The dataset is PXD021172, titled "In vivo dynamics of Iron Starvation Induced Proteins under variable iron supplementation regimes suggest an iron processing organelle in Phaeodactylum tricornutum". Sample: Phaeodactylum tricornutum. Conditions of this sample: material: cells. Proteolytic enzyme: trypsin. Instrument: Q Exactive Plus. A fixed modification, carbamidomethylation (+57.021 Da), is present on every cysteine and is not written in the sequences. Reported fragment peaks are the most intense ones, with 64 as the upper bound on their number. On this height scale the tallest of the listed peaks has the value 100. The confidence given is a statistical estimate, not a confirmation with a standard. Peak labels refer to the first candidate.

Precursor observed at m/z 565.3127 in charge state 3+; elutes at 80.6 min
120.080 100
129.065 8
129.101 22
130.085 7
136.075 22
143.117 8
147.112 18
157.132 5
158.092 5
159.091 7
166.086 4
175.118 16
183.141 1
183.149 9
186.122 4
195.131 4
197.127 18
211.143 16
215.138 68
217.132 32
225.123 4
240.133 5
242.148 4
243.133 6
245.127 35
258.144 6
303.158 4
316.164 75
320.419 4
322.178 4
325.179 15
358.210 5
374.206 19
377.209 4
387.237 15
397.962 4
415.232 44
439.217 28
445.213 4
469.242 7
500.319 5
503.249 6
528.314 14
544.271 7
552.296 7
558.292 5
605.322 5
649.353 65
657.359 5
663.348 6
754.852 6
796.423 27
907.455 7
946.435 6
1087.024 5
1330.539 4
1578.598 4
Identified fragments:
y_1: 147.11
y_3: 439.22
y_4: 552.30
y_5: 649.35
y_5^2: 325.18
y_6: 796.42
b_2: 243.13
b_5: 558.29
b_6: 657.36
y_1-18: 129.10
y_1-17: 130.09
y_2-18: 258.14
y_7-17: 907.46
b_2-18: 225.12
b_3-18: 322.18
b_4-18: 469.24
a_2: 215.14
IP-28 internal: 183.15
IP internal: 211.14
PF-28 internal: 217.13
IQ internal: 242.15
PF internal: 245.13
PFA internal: 316.16
IPF internal: 358.21
PLY internal: 374.21
PFAV internal: 415.23
PLYE internal: 503.25
PFAVI internal: 528.31
immonium F: 120.08
immonium Y: 136.08
Proposed peptides:
* EIPFAVIQFPLYEK (near certain, 99%)
Chemical formula: C84H124N16O21
Precursor error: +2.1 ppm
Protein match: Uncharacterized protein (PTTT1_LOCUS18269, A0A8J9X361)
Protein positions: 167-180